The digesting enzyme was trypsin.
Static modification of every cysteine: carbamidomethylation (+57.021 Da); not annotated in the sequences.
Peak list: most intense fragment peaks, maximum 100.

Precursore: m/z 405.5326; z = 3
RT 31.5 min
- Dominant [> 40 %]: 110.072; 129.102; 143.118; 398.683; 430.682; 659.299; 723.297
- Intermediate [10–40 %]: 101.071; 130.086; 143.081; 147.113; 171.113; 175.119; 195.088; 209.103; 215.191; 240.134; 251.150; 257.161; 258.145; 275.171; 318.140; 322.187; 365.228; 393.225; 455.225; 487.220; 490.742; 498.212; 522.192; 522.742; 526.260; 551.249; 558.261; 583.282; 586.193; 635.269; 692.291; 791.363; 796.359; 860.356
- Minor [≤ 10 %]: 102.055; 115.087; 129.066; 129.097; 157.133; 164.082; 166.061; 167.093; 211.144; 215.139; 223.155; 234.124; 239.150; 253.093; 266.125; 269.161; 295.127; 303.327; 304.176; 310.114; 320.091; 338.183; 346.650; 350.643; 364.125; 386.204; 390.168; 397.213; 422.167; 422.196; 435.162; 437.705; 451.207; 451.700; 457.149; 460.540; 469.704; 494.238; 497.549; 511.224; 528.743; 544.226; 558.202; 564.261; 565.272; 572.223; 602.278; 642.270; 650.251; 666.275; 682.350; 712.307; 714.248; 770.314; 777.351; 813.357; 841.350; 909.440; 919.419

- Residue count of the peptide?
  It has 11 residues.

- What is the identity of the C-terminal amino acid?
  Lysine [K].

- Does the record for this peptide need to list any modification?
  Yes, this peptide carries oxidation on M8.

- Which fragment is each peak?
  H immonium 110.072, y7++ 430.682, y6 723.297, y1-H2O 129.102, a2 143.118, y7-CH4SO++ 398.683, y6-CH4SO 659.299, y10++ 558.261, y1 147.113, y10-CH4SO++ 526.260, y7 860.356, y2-NH3 258.145, y7-CH4SO 796.359, y1-NH3 130.086, int AALH 393.225, y2 275.171, b2 171.113, y8++ 487.220, y4 551.249, y9++ 522.742, int ALH 322.187, y8-CH4SO++ 455.225, y2-H2O 257.161, Q immonium 101.071, y9-CH4SO++ 490.742, E immonium 102.055, int HGD 310.114, y7-NH3++ 422.167, y3-H2O 386.204, y5 666.275, y5-CH4SO 602.278, int HGDM(ox) 457.149, int GDM(ox) 320.091, y8-CH4SO 909.440

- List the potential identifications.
  VAALHGDM(ox)EQK
ID confidence: 99%
Next best: none
Probably co-isolated: IEDHAHQVGHCYR [z=4] - y1 175.119, y2 338.183, y3 498.212, y4 635.269, y5 692.291, y6 791.363, y7 919.419